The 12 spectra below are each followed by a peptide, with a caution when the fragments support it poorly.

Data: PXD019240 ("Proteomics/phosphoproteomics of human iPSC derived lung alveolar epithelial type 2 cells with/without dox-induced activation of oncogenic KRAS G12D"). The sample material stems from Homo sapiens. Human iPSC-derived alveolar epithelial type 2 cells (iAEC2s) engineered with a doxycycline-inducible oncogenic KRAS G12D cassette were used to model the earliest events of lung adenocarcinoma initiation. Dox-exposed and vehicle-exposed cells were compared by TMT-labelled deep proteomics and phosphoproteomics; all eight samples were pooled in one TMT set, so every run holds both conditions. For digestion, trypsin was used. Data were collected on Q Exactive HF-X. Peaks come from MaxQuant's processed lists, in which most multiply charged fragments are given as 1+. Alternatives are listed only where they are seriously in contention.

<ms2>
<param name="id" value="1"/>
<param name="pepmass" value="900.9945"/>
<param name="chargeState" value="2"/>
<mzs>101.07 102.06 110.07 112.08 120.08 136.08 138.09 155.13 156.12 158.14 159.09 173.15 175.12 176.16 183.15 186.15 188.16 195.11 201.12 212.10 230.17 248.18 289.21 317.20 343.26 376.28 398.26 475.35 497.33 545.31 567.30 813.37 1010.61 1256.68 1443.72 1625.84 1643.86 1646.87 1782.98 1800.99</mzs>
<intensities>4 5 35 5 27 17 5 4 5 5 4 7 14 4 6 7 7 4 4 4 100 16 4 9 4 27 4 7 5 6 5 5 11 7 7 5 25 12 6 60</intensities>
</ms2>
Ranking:
- [TMT6plex]-SLDMDSIIAEVK[TMT6plex] plus a sodium ion in place of a proton (+21.982 Da), site not determined (prob. 40%)
Measured neutral mass: 1799.974 Da
Explained peaks: y1 376.28 | y2 475.35 | y9 1256.68 | b1 317.20 | b3 545.31 | b5 813.37 | a1 289.21 | prec 1800.99 | imm. E 102.06 | tag ion 230.17

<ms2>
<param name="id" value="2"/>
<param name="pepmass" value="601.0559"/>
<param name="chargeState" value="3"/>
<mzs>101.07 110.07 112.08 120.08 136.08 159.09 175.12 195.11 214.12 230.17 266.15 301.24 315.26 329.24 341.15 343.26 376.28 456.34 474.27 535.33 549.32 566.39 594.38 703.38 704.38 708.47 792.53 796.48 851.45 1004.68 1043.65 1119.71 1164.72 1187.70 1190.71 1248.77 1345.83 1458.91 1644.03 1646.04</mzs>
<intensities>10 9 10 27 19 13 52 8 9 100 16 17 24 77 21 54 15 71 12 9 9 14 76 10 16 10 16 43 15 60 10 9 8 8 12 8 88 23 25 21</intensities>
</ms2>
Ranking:
- [TMT6plex]-ILPQDVILK[TMT6plex]FR picked at isotope +1 (prob. 99%)
Measured neutral mass: 1800.146 Da (M+1 peak)
Residues whose order the peaks leave open: P3-Q4, V6-I7, L8-F10
Explained peaks: y1 175.12 | y4 792.53 | y6 1004.68 | y7 1119.71 | b1 343.26 | b2 456.34 | b5 796.48 | a1 315.26 | int(PQD) 341.15 | imm. Q 101.07 | imm. F 120.08 | tag ion 230.17

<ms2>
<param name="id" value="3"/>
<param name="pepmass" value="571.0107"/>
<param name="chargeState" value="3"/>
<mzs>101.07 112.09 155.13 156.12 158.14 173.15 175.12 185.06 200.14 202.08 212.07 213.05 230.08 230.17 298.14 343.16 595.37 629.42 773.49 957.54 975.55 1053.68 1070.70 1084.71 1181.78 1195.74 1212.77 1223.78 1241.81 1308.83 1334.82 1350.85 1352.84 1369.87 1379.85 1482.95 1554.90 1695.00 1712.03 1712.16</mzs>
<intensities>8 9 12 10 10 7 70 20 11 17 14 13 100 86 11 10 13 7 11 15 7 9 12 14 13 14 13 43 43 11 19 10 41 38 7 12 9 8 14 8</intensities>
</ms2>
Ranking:
- DNIQGITK[TMT6plex]PAIRR (prob. 75%)
Measured neutral mass: 1710.010 Da
Explained peaks: y1 175.12 | y7 1070.70 | b2 230.08 | b3 343.16 | y5-NH3 595.37 | y7-NH3 1053.68 | y9-NH3 1223.78 | y10-H2O 1350.85 | b2-H2O 212.07 | b2-NH3 213.05 | a2 202.08 | int(GITK[TMT6plex]) 629.42 | imm. Q 101.07 | imm. R-NH3 112.09 | tag ion 230.17

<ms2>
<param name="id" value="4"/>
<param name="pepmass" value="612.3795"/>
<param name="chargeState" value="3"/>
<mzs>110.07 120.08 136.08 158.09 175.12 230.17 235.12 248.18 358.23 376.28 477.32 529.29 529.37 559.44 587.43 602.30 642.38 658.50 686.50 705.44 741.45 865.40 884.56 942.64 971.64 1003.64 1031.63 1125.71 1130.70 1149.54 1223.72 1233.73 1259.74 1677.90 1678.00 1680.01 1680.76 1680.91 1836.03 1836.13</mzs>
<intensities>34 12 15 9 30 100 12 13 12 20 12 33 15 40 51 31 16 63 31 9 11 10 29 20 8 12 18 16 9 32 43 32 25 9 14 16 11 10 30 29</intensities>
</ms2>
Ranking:
- [TMT6plex]-PK[TMT6plex]AEFVEVTK[TMT6plex] (prob. 90%)
Measured neutral mass: 1834.117 Da
Residues whose order the peaks leave open: P1-E4
Explained peaks: y1 376.28 | y2 477.32 | y4 705.44 | b4 884.56 | b5 1031.63 | b6 1130.70 | b7 1259.74 | a5 1003.64 | imm. F 120.08 | tag ion 230.17

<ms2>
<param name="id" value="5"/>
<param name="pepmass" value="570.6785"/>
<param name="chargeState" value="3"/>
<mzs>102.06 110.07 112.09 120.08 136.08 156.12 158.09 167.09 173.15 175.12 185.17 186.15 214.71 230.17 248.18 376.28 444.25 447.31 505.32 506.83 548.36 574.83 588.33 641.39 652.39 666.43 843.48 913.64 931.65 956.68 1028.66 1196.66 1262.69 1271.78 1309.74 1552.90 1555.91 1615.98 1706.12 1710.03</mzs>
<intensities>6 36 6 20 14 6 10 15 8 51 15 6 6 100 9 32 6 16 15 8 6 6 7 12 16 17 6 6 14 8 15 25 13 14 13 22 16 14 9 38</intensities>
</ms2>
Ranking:
- [TMT6plex]-YQ[Deamidated]K[TMT6plex]STELLIR (prob. 45%)
Measured neutral mass: 1709.014 Da
Explained peaks: y1 175.12 | b6 1196.66 | b7 1309.74 | y1-NH3 158.09 | prec 1710.03 | imm. E 102.06 | imm. R-NH3 112.09 | imm. Y 136.08 | tag ion 230.17

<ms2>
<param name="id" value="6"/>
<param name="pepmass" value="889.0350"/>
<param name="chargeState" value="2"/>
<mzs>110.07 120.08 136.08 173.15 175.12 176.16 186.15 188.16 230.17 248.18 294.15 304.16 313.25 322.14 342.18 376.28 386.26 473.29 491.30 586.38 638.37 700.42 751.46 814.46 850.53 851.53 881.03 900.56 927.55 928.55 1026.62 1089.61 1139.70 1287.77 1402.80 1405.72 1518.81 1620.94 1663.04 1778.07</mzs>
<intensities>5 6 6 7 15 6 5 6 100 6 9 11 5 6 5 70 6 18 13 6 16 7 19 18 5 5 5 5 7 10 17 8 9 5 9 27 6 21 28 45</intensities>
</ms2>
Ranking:
- DK[TMT6plex]LNNLVLFDK[TMT6plex] (prob. 99%)
Measured neutral mass: 1776.055 Da
Residues whose order the peaks leave open: D1-K2
Explained peaks: y1 376.28 | y2 491.30 | y3 638.37 | y4 751.46 | y5 850.53 | b2 473.29 | b3 586.38 | b4 700.42 | b5 814.46 | b6 927.55 | b7 1026.62 | b8 1139.70 | int(LNN) 342.18 | imm. F 120.08 | tag ion 230.17

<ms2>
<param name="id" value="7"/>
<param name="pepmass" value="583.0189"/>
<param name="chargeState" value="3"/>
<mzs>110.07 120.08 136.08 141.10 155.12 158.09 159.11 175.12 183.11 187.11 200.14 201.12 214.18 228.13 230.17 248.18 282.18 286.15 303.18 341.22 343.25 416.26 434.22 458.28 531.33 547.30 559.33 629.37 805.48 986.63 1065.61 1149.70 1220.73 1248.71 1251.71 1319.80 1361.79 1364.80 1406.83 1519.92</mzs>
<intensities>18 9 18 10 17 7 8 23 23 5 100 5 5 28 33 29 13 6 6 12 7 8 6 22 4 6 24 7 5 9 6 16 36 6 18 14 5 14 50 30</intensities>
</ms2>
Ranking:
- NLLSVAYK[TMT6plex]NVIGAR (prob. 99%)
Measured neutral mass: 1746.035 Da
Residues whose order the peaks leave open: N1-L2, N9-V10, G12-A13
Explained peaks: y1 175.12 | y3 303.18 | y4 416.26 | y6 629.37 | y7 986.63 | y8 1149.70 | y9 1220.73 | y10 1319.80 | y11 1406.83 | y12 1519.92 | b2 228.13 | b3 341.22 | y1-NH3 158.09 | y3-NH3 286.15 | a2 200.14 | int(SV-CO) 159.11 | int(LS-H2O) 183.11 | int(SV) 187.11 | int(LS) 201.12 | imm. Y 136.08 | tag ion 230.17

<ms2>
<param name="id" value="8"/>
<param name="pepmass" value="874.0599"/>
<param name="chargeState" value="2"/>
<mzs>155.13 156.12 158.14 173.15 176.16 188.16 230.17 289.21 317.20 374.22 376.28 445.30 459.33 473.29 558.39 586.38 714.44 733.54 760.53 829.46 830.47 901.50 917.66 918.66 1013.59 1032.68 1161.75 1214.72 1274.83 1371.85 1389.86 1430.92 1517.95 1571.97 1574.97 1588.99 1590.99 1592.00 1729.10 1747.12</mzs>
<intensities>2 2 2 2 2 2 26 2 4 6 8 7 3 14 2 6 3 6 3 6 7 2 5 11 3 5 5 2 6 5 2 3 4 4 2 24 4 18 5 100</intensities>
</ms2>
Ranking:
- [TMT6plex]-SGVIQDALK[TMT6plex]K[TMT6plex] picked at isotope +1 (prob. 99%)
Measured neutral mass: 1746.105 Da (M+1 peak)
Residues whose order the peaks leave open: A7-L8
Explained peaks: y1 376.28 | y2 733.54 | y4 917.66 | y5 1032.68 | b1 317.20 | b2 374.22 | b3 473.29 | b4 586.38 | b5 714.44 | b6 829.46 | b8 1013.59 | a1 289.21 | a3 445.30 | a4 558.39 | tag ion 230.17 | b6 13C 830.47 | y4 13C 918.66

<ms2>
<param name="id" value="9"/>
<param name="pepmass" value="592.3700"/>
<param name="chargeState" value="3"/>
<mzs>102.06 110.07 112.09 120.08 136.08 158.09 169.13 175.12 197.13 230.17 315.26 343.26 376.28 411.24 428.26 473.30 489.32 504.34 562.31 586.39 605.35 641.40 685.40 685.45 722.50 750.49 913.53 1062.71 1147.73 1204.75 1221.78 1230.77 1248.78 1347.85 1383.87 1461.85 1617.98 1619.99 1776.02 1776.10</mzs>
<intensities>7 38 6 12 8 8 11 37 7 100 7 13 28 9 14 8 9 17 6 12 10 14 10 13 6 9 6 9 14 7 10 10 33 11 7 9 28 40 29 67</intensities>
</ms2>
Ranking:
- [TMT6plex]-YK[TMT6plex]IGGIGTVPVGR (prob. 99%)
Measured neutral mass: 1774.088 Da
Residues whose order the peaks leave open: Y1-K2, I3-G5, P10-G12
Explained peaks: y1 175.12 | y4 428.26 | y7 685.40 | b2 750.49 | b5++ 489.32 | b7 1147.73 | b8 1248.78 | b9 1347.85 | y1-NH3 158.09 | y4-NH3 411.24 | b8-H2O 1230.77 | a2 722.50 | imm. R-NH3 112.09 | imm. Y 136.08 | tag ion 230.17

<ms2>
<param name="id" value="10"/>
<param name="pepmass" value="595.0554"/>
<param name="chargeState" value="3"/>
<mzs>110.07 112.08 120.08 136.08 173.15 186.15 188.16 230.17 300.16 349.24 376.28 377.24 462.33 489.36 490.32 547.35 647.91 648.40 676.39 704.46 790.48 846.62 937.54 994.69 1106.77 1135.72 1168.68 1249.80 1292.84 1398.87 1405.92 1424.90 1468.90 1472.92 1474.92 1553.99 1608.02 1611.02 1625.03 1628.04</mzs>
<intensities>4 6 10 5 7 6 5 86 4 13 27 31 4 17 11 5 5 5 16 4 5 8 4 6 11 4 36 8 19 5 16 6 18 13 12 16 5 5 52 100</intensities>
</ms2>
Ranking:
- [TMT6plex]-FIGELFK[TMT6plex]LK[TMT6plex] picked at isotope +1 (prob. 99%)
Measured neutral mass: 1782.144 Da (M+1 peak)
Residues whose order the peaks leave open: L5-F6
Explained peaks: y1 376.28 | y2 489.36 | y3 846.62 | y5 1106.77 | y7 1292.84 | y8 1405.92 | b1 377.24 | b2 490.32 | b3 547.35 | b4 676.39 | a1 349.24 | a2 462.33 | a4 648.40 | int(IGE) 300.16 | imm. F 120.08 | tag ion 230.17

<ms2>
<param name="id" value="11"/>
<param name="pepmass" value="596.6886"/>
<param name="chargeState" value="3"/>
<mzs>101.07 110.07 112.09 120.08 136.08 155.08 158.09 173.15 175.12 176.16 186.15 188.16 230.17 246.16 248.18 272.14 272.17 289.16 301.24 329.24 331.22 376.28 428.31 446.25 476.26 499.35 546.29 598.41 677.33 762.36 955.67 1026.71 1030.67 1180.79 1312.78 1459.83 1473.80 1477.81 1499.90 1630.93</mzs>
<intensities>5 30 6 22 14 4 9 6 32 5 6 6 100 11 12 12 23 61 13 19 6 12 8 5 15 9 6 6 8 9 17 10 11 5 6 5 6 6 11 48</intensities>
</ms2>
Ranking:
- [TMT6plex]-VVAVK[TMT6plex]APGFGDNR (prob. 99%)
Measured neutral mass: 1787.044 Da
Residues whose order the peaks leave open: P7-G8, F9-D11
Explained peaks: y1 175.12 | y2 289.16 | y7 762.36 | y12 1459.83 | b1 329.24 | b2 428.31 | b3 499.35 | b4 598.41 | b5 955.67 | b6 1026.71 | b8 1180.79 | b11 1499.90 | y1-NH3 158.09 | y2-NH3 272.14 | a1 301.24 | int(PG) 155.08 | imm. R-NH3 112.09 | imm. F 120.08 | tag ion 230.17

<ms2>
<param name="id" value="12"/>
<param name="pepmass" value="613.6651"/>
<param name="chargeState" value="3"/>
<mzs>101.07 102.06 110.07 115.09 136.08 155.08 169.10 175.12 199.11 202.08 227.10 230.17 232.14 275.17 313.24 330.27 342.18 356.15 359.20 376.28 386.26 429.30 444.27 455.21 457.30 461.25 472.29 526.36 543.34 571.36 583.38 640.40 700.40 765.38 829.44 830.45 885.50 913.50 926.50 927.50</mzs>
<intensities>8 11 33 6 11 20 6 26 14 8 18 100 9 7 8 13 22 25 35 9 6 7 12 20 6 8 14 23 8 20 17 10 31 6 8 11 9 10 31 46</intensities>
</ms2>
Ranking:
- GPAK[TMT6plex]NSEPEEVIPSR (prob. 99%)
Measured neutral mass: 1837.973 Da
Residues whose order the peaks leave open: G1-P2, A3-K4, N5-E7, P13-S14
Explained peaks: y1 175.12 | y3 359.20 | y4 472.29 | y5 571.36 | y6 700.40 | y7 829.44 | y8 926.50 | b2 155.08 | b4 583.38 | b7 913.50 | y3-NH3 342.18 | a7 885.50 | int(EPE) 356.15 | int(PEEV) 455.21 | int(PAK[TMT6plex]) 526.36 | int(PAK[TMT6plex]N) 640.40 | imm. E 102.06 | tag ion 230.17